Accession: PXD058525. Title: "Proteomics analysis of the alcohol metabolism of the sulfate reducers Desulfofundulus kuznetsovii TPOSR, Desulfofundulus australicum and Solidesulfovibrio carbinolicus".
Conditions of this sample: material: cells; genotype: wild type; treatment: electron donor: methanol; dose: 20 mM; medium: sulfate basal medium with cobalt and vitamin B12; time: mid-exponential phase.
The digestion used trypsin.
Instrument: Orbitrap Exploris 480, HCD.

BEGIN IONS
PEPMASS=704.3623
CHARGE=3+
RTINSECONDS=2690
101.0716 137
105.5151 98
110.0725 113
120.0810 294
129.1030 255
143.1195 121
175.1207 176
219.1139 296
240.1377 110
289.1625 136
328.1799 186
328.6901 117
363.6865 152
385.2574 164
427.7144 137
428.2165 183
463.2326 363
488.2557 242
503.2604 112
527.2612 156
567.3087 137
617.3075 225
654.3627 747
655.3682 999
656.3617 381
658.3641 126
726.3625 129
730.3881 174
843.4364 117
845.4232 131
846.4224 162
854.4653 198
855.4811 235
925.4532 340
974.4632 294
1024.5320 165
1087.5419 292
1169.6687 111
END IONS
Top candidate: HFLEQAQAVLEDLEAQGGR
Estimated confidence: firm, 99%
Other candidates: none in contention
PTMs: none
Theoretical neutral mass: 2110.0443 Da
Precursor mass error: +9.8 ppm
Matched intensity: 43%
From protein: diguanylate cyclase (C3Y92_16785, A0A4P6HNJ4)
Residues: 251-269
Peak identities:
y1 175.1207
y3 289.1625
y5 488.2557
y6 617.3075
y7 730.3881
y8 845.4232
y9 974.4632
y10 1087.5419
b4 527.2612
b6 726.3625
b6²⁺ 363.6865
b7²⁺ 427.7144
b8 925.4532
b8²⁺ 463.2326
b9 1024.5320
imm. Q 101.0716
imm. H 110.0725
imm. F 120.0810